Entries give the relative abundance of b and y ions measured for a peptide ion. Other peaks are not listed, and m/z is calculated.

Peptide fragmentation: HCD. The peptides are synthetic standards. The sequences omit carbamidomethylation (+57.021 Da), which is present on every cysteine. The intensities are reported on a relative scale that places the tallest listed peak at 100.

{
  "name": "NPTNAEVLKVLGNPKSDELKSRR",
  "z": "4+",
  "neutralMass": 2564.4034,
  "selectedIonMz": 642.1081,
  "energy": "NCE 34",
  "Mz": [175.119,212.103,313.151,330.219,394.741,405.898,418.252,443.913,462.920,495.770,498.231,500.614,533.637,559.817,576.336,590.340,608.344,614.030,618.851,627.273,636.334,647.053,665.365,690.067,693.876,713.746,750.418,751.761,785.443,788.474,799.952,817.794,864.000,920.542,970.076,990.533,1034.597],
  "y": [49.0,13.2,11.3,7.6,17.0,9.4,3.8,3.8,5.7,13.2,1.9,11.3,11.3,3.8,20.8,5.7,47.2,9.4,11.3,3.8,9.4,11.3,17.0,20.8,83.0,20.8,94.3,26.4,26.4,9.4,100.0,5.7,41.5,26.4,9.4,3.8,7.6],
  "ann": ["y1","b2","b3","y5++","y6++","y10+++","y3","y11+++","y12+++","y8++","b5","y13+++","y14+++","y9++","y15+++","b11++","y10++","y16+++","b12++","b6","b18+++","y17+++","y11++","y18+++","y12++","y19+++","y13++","y20+++","y21+++","y6","y14++","y22+++","y15++","y16++","y17++","y8","y18++"]
}

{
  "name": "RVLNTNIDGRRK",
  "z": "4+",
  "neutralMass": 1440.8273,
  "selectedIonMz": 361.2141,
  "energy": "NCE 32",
  "Mz": [147.113,256.177,258.672,303.214,316.185,369.261,372.727,429.749,480.273,483.304,516.336,537.294,584.352,698.394],
  "y": [8.0,100.0,92.0,4.0,40.0,62.0,32.0,34.0,17.0,45.0,3.0,6.0,7.0,3.0],
  "ann": ["y1","b2","y4++","y2","y5++","b3","y6++","y7++","y8++","b4","y4","y9++","b5","b6"]
}

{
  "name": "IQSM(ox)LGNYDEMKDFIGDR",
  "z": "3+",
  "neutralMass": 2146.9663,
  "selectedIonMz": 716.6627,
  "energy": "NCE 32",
  "Mz": [175.119,242.150,290.146,304.164,329.182,347.167,425.725,460.251,476.217,491.245,555.766,607.320,613.280,694.811,722.347,751.833,771.334,780.343,836.885,850.442,910.403,923.429,953.919,981.482,1017.948,1110.525,1225.552,1388.615,1502.658,1559.679,1672.764],
  "y": [54.0,78.0,4.0,2.0,15.0,50.0,9.0,27.0,6.0,12.0,5.0,67.0,16.0,23.0,84.0,19.0,3.0,100.0,69.0,38.0,17.0,6.0,88.0,34.0,5.0,26.0,33.0,17.0,8.0,19.0,6.0],
  "ann": ["y1","b2","y2","y5++","b3","y3","y7++","y4","b4","y8++","y9++","y5","y10++","y11++","y6","y12++","b13++","y13++","y14++","y7","y15++","b8","y16++","y8","y17++","y9","y10","y11","y12","y13","y14"]
}

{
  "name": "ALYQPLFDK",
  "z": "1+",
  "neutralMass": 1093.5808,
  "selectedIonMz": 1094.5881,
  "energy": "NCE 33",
  "Mz": [147.113,185.128,262.140,348.192,409.208,476.250,522.292,573.303,619.345,686.387,747.404,833.456,910.467],
  "y": [3.0,7.0,8.0,11.0,26.0,8.0,6.0,6.0,100.0,4.0,3.0,2.0,5.0],
  "ann": ["y1","b2","y2","b3","y3","b4","y4","b5","y5","b6","y6","b7","y7"]
}

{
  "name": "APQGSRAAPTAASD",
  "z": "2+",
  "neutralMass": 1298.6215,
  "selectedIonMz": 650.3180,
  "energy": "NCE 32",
  "Mz": [134.045,169.097,221.077,292.114,297.156,334.677,354.177,363.151,370.196,418.722,464.199,469.246,504.765,540.283,561.251,583.799,597.310,614.799,668.347,739.385,937.485,946.459,1003.480,1008.522,1079.559,1131.539],
  "y": [9.0,12.0,73.0,12.0,3.0,3.0,3.0,7.0,7.0,6.0,2.0,68.0,100.0,47.0,25.0,13.0,7.0,15.0,17.0,62.0,25.0,4.0,23.0,45.0,41.0,16.0],
  "ann": ["y1","b2","y2","y3","b3","b7++","b4","y4","b8++","b9++","y5","b10++","b11++","b12++","y6","b13++","b6","y13++","b7","b8","b10","y10","y11","b11","b12","y12"]
}

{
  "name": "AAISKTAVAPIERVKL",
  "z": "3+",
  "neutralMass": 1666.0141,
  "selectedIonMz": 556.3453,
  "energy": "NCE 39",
  "Mz": [132.102,143.081,256.166,260.197,343.198,359.265,371.727,427.777,463.295,471.293,515.366,572.340,598.872,643.377,644.409,706.435,742.446,757.493,768.467,813.483,854.546,925.583,1024.651,1095.688,1196.736],
  "y": [8.0,17.0,8.0,6.0,13.0,1.0,2.0,32.0,4.0,9.0,13.0,9.0,1.0,21.0,46.0,4.0,13.0,39.0,2.0,7.0,100.0,29.0,9.0,8.0,8.0],
  "ann": ["y1","b2","b3","y2","b4","y3","b8++","y7++","y8++","b5","y4","b6","y11++","b7","y5","y13++","b8","y6","b15++","b9","y7","y8","y9","y10","y11"]
}

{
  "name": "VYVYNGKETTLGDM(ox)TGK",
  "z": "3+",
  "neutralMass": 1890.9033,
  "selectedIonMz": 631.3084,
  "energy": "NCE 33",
  "Mz": [147.113,204.134,263.139,305.182,362.207,452.217,624.266,627.306,684.327,737.350,765.859,815.393,838.398,896.925,939.445,1068.488,1253.604,1367.647],
  "y": [35.0,16.0,100.0,10.0,17.0,19.0,59.0,9.0,17.0,27.0,46.0,40.0,18.0,16.0,29.0,25.0,7.0,7.0],
  "ann": ["y1","y2","b2","y3","b3","y4","y6","y12++","y13++","y7","y14++","y15++","y8","y16++","y9","y10","y12","y13"]
}

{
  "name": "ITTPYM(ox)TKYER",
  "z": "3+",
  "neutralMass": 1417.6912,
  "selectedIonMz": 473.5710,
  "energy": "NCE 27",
  "Mz": [175.119,215.139,422.205,467.225,503.737,552.263,602.787,622.797,653.311,696.367,843.403,1006.466,1103.519],
  "y": [3.0,12.0,3.0,4.0,13.0,100.0,61.0,3.0,21.0,5.0,4.0,3.0,5.0],
  "ann": ["y1","b2","y6++","y3","y7++","y8++","y9++","b10++","y10++","y5","y6","y7","y8"]
}

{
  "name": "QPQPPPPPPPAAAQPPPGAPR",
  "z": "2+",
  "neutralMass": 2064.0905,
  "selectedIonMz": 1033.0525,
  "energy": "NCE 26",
  "Mz": [226.119,272.172,354.177,451.230,548.283,594.336,613.836,662.362,691.389,710.888,759.415,807.941,856.468,890.484,920.497,1033.547,1129.611,1226.664,1323.717,1420.770,1517.822,1614.875,1711.928,1839.986],
  "y": [3.0,2.0,7.0,3.0,2.0,1.0,1.0,9.0,15.0,13.0,37.0,29.0,61.0,1.0,4.0,100.0,2.0,4.0,7.0,11.0,9.0,8.0,6.0,1.0],
  "ann": ["b2","y2","b3","b4","b5","y6","y13++","y14++","y7","y15++","y16++","y17++","y18++","y9","y19++","b10","y12","y13","y14","y15","y16","y17","y18","y19"]
}

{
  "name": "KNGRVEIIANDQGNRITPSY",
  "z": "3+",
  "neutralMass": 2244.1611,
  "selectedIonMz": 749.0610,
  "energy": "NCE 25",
  "Mz": [182.081,269.113,366.166,399.235,455.777,467.214,491.296,548.317,605.831,669.860,684.379,797.463,833.443,850.442,889.985,907.463,940.508,981.584,1002.019,1032.551,1035.522,1059.040,1150.549,1210.654,1264.592,1335.629],
  "y": [14.6,7.3,82.9,7.3,12.2,9.8,12.2,4.9,12.2,7.3,4.9,4.9,9.8,2.4,19.5,14.6,100.0,2.4,7.3,12.2,9.8,4.9,4.9,2.4,7.3,4.9],
  "ann": ["y1","y2","y3","b7++","b8++","y4","b9++","b10++","b11++","b12++","b6","b7","b15++","y7","b16++","y8","b17++","b9","y18++","b19++","y9","y19++","y10","b11","y11","y12"]
}

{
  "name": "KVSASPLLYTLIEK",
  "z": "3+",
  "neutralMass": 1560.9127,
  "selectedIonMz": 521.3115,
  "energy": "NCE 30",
  "Mz": [147.113,228.171,276.155,285.666,302.189,315.203,342.208,383.721,386.240,389.239,398.750,440.263,473.272,480.282,502.324,530.805,545.331,570.325,603.371,683.409,717.416,766.435,796.493,879.519,959.556,992.603],
  "y": [15.0,2.0,15.0,12.0,1.0,1.0,3.0,10.0,4.0,19.0,2.0,3.0,63.0,1.0,19.0,2.0,5.0,22.0,55.0,100.0,2.0,97.0,27.0,47.0,3.0,4.0],
  "ann": ["y1","b2","y2","b6++","y5++","b3","b7++","y6++","b4","y3","b8++","y7++","b5","b9++","y4","b10++","y9++","b6","y5","b7","y13++","y6","b8","y7","b9","y8"]
}

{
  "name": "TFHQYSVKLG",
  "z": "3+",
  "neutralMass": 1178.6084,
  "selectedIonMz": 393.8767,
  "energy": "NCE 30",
  "Mz": [159.113,189.123,249.123,252.163,257.624,317.218,386.182,416.287,466.253,503.319,514.241,539.788,666.382,677.304,764.336,794.441],
  "y": [15.0,64.0,5.0,6.0,9.0,100.0,45.0,35.0,41.0,42.0,27.0,24.0,19.0,7.0,6.0,21.0],
  "ann": ["y3++","y2","b2","y5++","b4++","y3","b3","y4","y8++","y5","b4","y9++","y6","b5","b6","y7"]
}